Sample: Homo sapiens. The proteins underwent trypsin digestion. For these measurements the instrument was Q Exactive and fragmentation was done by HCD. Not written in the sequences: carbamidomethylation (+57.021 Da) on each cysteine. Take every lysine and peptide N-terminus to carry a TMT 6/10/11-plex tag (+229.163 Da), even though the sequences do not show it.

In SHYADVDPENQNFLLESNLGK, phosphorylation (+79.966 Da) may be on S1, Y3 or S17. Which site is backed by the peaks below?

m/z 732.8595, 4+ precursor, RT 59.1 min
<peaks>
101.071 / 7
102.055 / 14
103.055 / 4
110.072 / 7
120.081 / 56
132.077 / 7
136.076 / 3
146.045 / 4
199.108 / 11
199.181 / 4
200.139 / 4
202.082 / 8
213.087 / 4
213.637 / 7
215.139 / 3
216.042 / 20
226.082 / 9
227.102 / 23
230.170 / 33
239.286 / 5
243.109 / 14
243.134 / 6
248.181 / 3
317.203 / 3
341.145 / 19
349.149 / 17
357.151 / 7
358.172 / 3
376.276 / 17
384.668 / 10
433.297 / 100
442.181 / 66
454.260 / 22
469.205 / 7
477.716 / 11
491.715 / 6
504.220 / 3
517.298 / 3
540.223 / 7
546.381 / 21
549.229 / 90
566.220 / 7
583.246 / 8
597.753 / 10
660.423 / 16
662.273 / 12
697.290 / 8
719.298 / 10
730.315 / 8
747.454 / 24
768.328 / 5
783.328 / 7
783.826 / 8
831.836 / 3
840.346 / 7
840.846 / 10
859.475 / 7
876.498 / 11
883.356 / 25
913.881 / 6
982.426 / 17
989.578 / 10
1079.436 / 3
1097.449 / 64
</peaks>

b1 at 317.203 and b2 at 454.260 can be matched with the modification on Y3, but not with it on S1. Localization to Y3 is in line with b5 2+ at 442.181, b7 2+ at 549.229 and b7 at 1097.449; localization to S17 is not. With the modification at Y3, the peptide reads SHY(ph)ADVDPENQNFLLESNLGK.

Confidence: very strong
Fragment assignments: 376.276 [y1] | 433.297 [y2] | 546.381 [y3] | 660.423 [y4] | 747.454 [y5] | 876.498 [y6] | 989.578 [y7] | 317.203 [b1] | 454.260 [b2] | 697.290 [b3] | 349.149 [b3 2+] | 768.328 [b4] | 384.668 [b4 2+] | 883.356 [b5] | 442.181 [b5 2+] | 982.426 [b6] | 491.715 [b6 2+] | 1097.449 [b7] | 549.229 [b7 2+] | 597.753 [b8 2+] | 662.273 [b9 2+] | 719.298 [b10 2+] | 783.328 [b11 2+] | 840.346 [b12 2+] | 913.881 [b13 2+] | 859.475 [y6-NH3] | 1079.436 [b7-H2O] | 540.223 [b7-H2O 2+] | 831.836 [b12-NH3 2+] | 199.108 [int PE-CO] | 202.082 [int SN] | 213.087 [int DP] | 215.139 [int LE-CO] | 227.102 [int PE] | 243.109 [int NQ] | 243.134 [int LE] | 341.145 [int PEN] | 357.151 [int NQN] | 469.205 [int PENQ] | 504.220 [int NQNF] | 583.246 [int PENQN] | 730.315 [int PENQNF] | 101.071 [imm. Q] | 102.055 [imm. E] | 110.072 [imm. H] | 120.081 [imm. F] | 136.076 [imm. Y] | 216.042 [imm. Y(ph)] | 230.170 [cleaved tag] | 783.826 [b11 2+ 13C] | 840.846 [b12 2+ 13C]